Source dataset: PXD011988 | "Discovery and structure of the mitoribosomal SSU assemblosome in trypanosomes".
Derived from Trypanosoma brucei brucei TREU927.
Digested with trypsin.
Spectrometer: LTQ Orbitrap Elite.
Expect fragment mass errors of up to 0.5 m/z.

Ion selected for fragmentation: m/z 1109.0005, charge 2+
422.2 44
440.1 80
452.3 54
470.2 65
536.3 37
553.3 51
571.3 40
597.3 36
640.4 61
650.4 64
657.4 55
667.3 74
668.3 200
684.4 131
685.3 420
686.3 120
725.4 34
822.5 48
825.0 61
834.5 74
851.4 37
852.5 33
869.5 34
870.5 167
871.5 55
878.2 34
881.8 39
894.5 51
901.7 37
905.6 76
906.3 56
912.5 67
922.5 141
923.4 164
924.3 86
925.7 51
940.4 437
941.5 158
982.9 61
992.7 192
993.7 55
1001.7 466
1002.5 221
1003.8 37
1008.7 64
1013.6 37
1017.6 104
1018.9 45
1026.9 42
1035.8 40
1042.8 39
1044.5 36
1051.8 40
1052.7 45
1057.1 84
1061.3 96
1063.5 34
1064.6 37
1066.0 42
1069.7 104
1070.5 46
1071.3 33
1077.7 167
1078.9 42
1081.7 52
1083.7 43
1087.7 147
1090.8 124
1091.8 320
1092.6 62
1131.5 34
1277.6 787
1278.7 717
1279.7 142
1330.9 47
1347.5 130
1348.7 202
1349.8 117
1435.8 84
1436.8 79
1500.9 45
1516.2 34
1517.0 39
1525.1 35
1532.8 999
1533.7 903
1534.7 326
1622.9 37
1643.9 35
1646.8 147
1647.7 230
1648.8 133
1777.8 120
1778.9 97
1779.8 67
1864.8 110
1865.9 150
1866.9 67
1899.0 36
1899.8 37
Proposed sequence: NTHSMNPSAPYFWSFMTAK (prob. 0.99)
PTMs: none | Share of listed intensity explained: 57% | Cleavages seen: 13 of 18 | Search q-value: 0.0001 | Organism: Trypanosoma brucei | Stretches of unproven order: N1-T2, P10-Y11, F15-M16, T17-K19
Matched peaks:
mz,ion
597.3,y5
684.4,y6 +S
870.5,y7 +W
1017.6,y8 +F
1277.6,y10 +PY
1348.7,y11 +A
1435.8,y12 +S
1532.8,y13 +P
1646.8,y14 +N
1777.8,y15 +M
1864.8,y16 +S
1001.7,y17²⁺ +H
440.1,b4
571.3,b5 +M
685.3,b6 +N
869.5,b8 +PS
940.4,b9 +A
1347.5,b12 +PYF
1899.0,b16
992.7,y17-H2O²⁺
422.2,b4-H2O
553.3,b5-H2O
668.3,b6-NH3
851.4,b8-H2O
922.5,b9-H2O
923.4,b9-NH3
657.4,a6
686.3,b6 iso1
871.5,y7 iso1
924.3,b9-NH3 iso1
941.5,b9 iso1
1278.7,y10 iso1
1349.8,y11 iso1
1436.8,y12 iso1
1778.9,y15 iso1
1865.9,y16 iso1
1899.8,b16 iso1